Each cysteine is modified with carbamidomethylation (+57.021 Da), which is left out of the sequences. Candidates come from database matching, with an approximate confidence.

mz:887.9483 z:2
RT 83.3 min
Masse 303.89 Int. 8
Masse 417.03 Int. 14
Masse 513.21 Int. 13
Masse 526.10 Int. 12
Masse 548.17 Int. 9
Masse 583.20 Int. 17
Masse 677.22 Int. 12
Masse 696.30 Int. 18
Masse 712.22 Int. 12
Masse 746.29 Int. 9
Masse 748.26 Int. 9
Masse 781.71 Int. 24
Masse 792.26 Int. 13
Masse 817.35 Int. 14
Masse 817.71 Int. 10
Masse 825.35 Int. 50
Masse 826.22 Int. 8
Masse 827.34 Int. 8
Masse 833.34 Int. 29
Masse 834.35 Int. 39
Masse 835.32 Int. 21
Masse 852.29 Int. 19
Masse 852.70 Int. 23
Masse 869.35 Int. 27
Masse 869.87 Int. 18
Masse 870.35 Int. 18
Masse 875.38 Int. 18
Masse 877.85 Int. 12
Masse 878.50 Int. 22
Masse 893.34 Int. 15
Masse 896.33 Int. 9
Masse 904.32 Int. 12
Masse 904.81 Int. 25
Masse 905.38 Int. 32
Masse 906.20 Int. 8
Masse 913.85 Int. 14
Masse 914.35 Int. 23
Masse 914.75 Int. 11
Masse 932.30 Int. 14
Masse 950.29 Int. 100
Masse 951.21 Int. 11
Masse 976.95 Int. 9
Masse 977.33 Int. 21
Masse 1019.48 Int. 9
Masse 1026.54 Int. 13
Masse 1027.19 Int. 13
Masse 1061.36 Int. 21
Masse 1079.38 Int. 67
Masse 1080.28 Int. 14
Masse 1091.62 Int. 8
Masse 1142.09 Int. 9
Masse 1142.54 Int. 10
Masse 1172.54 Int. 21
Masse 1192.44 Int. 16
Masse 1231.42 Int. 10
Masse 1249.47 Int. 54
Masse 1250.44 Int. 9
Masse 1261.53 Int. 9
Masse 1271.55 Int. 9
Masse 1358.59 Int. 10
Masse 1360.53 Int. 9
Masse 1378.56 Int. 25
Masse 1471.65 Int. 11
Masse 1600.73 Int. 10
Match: IVALEGLEGTDEMLER
Match probability: 99%
Mods: none; Formula: C75H127N19O28S; Error: +0.1 ppm; Share of listed intensity explained: 50%; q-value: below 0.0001; Precursor neutral mass: 1773.882 Da
Annotated peaks: 950.29 = y8+, 1079.38 = y9+, 1249.47 = y11+, 825.35 = b8+, 1378.56 = y12+, 781.71 = y14++, 1061.36 = y9-H2O+, 696.30 = b7+, 583.20 = b6+, 1192.44 = y10+, 893.34 = y7+, 932.30 = y8-H2O+, 1080.28 = y9+ isotope, 417.03 = y3+, 792.26 = y6+, 526.10 = b5+, 677.22 = y5+, 951.21 = y8+ isotope, 1471.65 = b14+, 1358.59 = b13+, 1231.42 = y11-H2O+, 1600.73 = b15+, 746.29 = y13++, 548.17 = y4+, 1360.53 = y12-H2O+, 1250.44 = y11+ isotope, 826.22 = b8+ isotope

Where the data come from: Organism of origin: Rhizobium cf. leguminosarum. The study examines how Rhizobium leguminosarum metabolises sulfoquinovose by comparing whole-cell proteomes of cultures grown with and without sulfoquinovose. Five biological replicates per growth condition were analysed by label-free quantification. Sample details: material: whole cell lysate; treatment: sulfoquinovose. The proteins underwent trypsin digestion. For these measurements the instrument was LTQ Orbitrap Elite and fragmentation was done by CID. MS2 resolution: low (0.5 m/z tolerance).